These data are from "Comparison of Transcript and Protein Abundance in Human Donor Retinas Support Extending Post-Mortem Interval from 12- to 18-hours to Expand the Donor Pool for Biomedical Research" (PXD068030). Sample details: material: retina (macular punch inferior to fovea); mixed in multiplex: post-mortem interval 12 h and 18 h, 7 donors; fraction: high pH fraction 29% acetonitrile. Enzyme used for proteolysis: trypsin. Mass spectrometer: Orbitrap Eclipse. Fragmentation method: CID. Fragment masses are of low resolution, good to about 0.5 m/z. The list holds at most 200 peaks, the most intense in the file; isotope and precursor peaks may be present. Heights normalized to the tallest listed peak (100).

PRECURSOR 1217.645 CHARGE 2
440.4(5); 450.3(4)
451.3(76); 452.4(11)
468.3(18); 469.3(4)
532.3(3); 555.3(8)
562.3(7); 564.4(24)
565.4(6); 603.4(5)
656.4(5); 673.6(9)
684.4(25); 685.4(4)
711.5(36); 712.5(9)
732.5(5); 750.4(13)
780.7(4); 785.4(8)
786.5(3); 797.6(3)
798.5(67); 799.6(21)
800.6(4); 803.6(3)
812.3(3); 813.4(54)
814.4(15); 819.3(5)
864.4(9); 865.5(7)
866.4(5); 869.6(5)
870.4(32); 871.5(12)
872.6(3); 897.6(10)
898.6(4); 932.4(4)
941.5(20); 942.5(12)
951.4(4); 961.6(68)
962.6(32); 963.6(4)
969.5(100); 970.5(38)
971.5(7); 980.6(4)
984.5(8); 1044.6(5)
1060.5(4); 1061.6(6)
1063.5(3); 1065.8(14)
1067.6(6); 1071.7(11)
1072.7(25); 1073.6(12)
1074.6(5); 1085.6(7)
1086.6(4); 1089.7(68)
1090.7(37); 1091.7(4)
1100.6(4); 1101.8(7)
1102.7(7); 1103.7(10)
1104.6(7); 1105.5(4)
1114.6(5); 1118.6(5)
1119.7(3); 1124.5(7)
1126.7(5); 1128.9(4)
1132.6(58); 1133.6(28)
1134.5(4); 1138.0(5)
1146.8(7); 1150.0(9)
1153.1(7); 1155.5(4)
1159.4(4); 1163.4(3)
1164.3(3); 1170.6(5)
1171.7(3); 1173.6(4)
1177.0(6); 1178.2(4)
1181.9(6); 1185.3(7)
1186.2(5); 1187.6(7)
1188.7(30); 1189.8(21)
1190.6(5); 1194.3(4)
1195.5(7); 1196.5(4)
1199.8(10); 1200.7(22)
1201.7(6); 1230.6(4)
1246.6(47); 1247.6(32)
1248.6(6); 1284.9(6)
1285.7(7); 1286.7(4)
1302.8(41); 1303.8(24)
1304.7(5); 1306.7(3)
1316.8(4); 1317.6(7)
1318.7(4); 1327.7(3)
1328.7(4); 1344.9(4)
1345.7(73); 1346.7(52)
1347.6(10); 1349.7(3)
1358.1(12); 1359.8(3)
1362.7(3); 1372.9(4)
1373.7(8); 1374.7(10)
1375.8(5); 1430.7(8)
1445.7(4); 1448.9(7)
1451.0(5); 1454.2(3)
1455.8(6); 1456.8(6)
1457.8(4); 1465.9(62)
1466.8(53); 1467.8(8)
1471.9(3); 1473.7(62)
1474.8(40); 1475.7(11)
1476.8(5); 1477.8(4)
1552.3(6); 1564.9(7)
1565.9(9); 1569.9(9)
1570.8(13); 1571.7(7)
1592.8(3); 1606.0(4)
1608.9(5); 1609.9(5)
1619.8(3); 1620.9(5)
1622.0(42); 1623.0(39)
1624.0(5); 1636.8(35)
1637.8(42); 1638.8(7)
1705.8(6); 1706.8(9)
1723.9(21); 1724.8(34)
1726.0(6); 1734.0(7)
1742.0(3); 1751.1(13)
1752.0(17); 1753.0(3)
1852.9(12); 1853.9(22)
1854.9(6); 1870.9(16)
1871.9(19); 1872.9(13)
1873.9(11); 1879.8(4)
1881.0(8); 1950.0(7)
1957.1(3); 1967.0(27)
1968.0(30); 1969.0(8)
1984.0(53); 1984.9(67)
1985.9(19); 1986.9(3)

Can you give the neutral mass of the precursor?
In daltons, 2433.275, from (m/z − 1.00728) × 2.

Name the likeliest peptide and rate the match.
{"[TMTpro]-YSEEGVYNVQYSFIK[TMTpro]": "secure, 99%"}

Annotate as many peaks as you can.
440.4 a1, 451.3 y1, 452.4 y1+i, 468.3 b1, 469.3 b1+i, 555.3 b2, 564.4 y2, 565.4 y2+i, 656.4 a3, 684.4 b3, 685.4 b3+i, 711.5 y3, 712.5 y3+i, 785.4 a4, 798.5 y4, 799.6 y4+i, 813.4 b4, 814.4 b4+i, 870.4 b5, 871.5 b5+i, 941.5 a6, 961.6 y5, 962.6 y5+i, 969.5 b6, 970.5 b6+i, 1071.7 y6-18, 1072.7 y6-17, 1073.6 y6-17+i, 1089.7 y6, 1090.7 y6+i, 1114.6 b7-18, 1132.6 b7, 1133.6 b7+i, 1188.7 y7, 1189.8 y7+i, 1246.6 b8, 1247.6 b8+i, 1302.8 y8, 1303.8 y8+i, 1327.7 b9-18, 1328.7 b9-17, 1345.7 b9, 1346.7 b9+i, 1465.9 y9, 1466.8 y9+i, 1473.7 b10, 1474.8 b10+i, 1564.9 y10, 1619.8 b11-17, 1622.0 y11, 1623.0 y11+i, 1636.8 b11, 1637.8 b11+i, 1705.8 b12-18, 1706.8 b12-17, 1723.9 b12, 1734.0 y12-17, 1751.1 y12, 1752.0 y12+i, 1852.9 b13-18, 1853.9 b13-17, 1854.9 b13-17+i, 1870.9 b13, 1871.9 b13+i, 1950.0 y14-17, 1967.0 y14 or b14-17, 1984.0 b14, 1984.9 b14+i

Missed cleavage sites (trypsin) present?
Zero.

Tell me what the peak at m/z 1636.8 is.
The peak at m/z 1636.8 comes from b11, that is, the first 11 residues (YSEEGVYNVQY), charge 1+.

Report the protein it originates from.
Palmitoyl-protein thioesterase ABHD10, mitochondrial (ABHD10, Q9NUJ1), residues 209 to 223.